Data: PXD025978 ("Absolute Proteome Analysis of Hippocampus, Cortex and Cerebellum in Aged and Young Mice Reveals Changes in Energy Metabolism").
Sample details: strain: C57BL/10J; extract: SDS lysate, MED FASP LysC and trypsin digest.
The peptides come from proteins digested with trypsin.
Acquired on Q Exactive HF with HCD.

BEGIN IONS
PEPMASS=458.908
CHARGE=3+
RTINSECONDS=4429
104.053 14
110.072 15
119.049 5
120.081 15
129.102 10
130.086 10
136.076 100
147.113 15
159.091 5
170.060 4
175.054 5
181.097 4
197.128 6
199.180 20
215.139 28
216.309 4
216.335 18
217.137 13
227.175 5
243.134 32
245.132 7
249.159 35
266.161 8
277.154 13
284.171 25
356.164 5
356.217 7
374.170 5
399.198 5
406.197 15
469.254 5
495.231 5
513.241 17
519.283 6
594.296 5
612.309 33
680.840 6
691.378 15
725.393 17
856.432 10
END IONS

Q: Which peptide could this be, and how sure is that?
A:
1. YLELMIVNDHK: 0.99

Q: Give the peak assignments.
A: 104.053 is immonium M | 110.072 is immonium H | 129.102 is y1-18 | 130.086 is y1-17 | 136.076 is immonium Y | 147.113 is y1 | 215.139 is internal-LE-28 | 217.137 is internal-LM-28 | 243.134 is internal-LE | 245.132 is internal-LM | 249.159 is a2 | 266.161 is y2-18 | 277.154 is b2 | 284.171 is y2 | 356.217 is internal-LEL | 399.198 is y3 | 406.197 is b3 | 495.231 is y4-18 | 513.241 is y4 | 519.283 is b4 | 594.296 is y5-18 | 612.309 is y5 | 725.393 is y6 | 856.432 is y7

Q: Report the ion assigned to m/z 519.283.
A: Peak at m/z 519.283, assigned b4: the first 4 residues (YLEL), charge 1+.

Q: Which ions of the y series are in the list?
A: y1, y2, y3, y4, y5, y6 and y7.